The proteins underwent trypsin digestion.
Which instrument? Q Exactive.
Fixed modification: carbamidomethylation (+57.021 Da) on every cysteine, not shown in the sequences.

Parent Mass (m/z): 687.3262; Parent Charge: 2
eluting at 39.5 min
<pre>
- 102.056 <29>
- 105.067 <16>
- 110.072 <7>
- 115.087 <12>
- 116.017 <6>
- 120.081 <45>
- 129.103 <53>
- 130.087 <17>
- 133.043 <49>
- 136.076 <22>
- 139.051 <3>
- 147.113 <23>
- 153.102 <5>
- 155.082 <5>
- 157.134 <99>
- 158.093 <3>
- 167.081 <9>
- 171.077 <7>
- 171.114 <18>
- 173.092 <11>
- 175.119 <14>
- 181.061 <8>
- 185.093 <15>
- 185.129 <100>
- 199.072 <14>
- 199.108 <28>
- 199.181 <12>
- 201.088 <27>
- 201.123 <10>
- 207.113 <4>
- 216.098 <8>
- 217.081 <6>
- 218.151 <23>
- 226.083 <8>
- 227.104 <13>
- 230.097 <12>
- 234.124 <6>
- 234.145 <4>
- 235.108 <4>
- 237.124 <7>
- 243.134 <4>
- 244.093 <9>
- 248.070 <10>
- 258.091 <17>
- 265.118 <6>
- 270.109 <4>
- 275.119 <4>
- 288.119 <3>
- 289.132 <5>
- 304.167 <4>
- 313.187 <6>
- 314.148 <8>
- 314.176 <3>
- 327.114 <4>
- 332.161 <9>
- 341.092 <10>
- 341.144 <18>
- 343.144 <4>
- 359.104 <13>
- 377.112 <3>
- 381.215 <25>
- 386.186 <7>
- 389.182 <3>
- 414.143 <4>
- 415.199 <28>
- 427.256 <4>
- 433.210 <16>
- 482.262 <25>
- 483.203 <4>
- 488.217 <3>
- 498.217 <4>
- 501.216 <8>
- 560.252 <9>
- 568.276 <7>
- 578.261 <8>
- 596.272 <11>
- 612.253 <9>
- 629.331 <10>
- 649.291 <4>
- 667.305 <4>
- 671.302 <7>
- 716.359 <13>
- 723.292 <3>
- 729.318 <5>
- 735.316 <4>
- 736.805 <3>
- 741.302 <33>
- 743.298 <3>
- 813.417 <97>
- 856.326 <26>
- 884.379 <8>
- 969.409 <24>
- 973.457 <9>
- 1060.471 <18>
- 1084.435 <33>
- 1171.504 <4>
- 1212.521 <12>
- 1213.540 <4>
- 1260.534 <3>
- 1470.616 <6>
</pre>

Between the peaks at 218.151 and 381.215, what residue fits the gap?
Difference 163.064, in line with tyrosine (Y) (residue mass 163.063).

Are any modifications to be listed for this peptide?
No, there is none to report.

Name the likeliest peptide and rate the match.
LAESCPSFTYAK
Confidence: 99%

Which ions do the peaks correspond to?
147.113 is y1, 218.151 is y2, 381.215 is y3, 482.262 is y4, 629.331 is y5, 716.359 is y6, 813.417 is y7, 973.457 is y8, 1060.471 is y9, 185.129 is b2, 129.103 is y1-18, 130.087 is y1-17, 201.123 is y2-17, 1171.504 is y10-18, 157.134 is a2, 270.109 is int(AES-18), 288.119 is int(AES), 332.161 is int(PSF), 359.104 is int(ESC-18), 377.112 is int(ESC), 433.210 is int(PSFT), 596.272 is int(PSFTY), 102.056 is Imm-E, 120.081 is Imm-F, 133.043 is Imm-C(cam), 136.076 is Imm-Y